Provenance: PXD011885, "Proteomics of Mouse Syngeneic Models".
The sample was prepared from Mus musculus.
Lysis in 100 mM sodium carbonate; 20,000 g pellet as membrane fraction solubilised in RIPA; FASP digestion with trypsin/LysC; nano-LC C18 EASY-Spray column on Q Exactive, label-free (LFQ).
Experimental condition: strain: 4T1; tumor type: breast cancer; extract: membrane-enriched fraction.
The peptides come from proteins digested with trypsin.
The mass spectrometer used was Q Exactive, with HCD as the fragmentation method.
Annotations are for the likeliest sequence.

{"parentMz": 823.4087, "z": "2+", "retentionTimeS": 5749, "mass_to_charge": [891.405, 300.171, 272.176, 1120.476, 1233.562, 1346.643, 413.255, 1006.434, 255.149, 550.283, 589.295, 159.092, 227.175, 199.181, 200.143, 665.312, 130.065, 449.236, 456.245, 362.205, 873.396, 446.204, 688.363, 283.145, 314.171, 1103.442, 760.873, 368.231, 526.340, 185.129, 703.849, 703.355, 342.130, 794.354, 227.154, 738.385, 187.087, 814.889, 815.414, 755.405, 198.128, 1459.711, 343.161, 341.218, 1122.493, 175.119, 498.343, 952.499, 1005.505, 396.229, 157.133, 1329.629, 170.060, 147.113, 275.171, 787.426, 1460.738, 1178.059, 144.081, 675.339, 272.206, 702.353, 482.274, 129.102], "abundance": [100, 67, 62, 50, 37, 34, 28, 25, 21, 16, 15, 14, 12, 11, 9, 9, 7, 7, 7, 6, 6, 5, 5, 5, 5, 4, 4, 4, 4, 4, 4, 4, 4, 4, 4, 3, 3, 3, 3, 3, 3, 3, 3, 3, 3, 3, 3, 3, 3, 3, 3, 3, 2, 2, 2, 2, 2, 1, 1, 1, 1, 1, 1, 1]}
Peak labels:
891.405,y9
300.171,b2
272.176,a2
1120.476,y11
1233.562,y12
1346.643,y13
413.255,b3
1006.434,y10
550.283,y6
159.092,immonium W
227.175,int. LL
199.181,int. LL-CO
665.312,y7
449.236,y5
456.245,int. LLND
362.205,y4
873.396,y9-H2O
446.204,y9^2+
1103.442,y11-NH3
526.340,b4
342.130,int. DPE
794.354,y8
738.385,b6-NH3
814.889,p-NH3^2+
755.405,b6
343.161,int. LND
341.218,int. LLN
498.343,a4
1329.629,y13-NH3
147.113,y1
275.171,y3
129.102,y1-H2O
Best candidate: WLLLNDPEDTSSGAK
Estimated probability: 99%
PTMs: none
Formula: C72H112N18O26
Matched intensity: 80%
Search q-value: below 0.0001